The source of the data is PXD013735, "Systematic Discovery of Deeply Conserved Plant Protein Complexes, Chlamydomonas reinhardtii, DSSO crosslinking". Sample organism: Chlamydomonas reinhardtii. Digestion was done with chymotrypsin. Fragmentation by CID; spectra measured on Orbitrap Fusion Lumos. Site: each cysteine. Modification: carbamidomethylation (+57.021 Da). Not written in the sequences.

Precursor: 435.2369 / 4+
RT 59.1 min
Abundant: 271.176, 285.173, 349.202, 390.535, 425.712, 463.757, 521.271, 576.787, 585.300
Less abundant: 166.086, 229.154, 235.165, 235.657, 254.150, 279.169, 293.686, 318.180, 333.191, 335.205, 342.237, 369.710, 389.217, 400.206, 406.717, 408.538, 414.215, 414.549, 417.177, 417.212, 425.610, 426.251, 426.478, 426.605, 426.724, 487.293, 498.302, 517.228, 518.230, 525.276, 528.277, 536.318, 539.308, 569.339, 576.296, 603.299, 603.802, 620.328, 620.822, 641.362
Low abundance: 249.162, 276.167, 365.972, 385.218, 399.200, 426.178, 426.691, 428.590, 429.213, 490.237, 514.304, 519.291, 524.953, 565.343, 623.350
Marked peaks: 166.09 [y1], 276.17 [b5-H2O^2], 285.17 [b5^2], 349.20 [b6^2], 385.22 [b3], 390.54 [y9^3], 406.72 [b7^2], 414.22 [y10^3], 414.55 [y10^3 M+1], 463.76 [y7^2], 498.30 [b4], 521.27 [y8^2], 524.95 [b13^3], 569.34 [b5], 576.30 [y9-H2O^2], 576.79 [y9-NH3^2], 585.30 [y9^2], 620.82 [y10^2]
Possible peptides: {"VREIAQDFKTDLRF": 0.85, "VREIAQDFKDTLRF": 0.05}
Two adjacent residues could be the other way round.
PTMs: none
Calculated monoisotopic mass: 1736.9210 Da
Matched intensity: 50%
Bonds covered: 6 of 13
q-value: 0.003
Observed mass: 1736.918 Da
Order taken from the database: V1-E3, F8-R13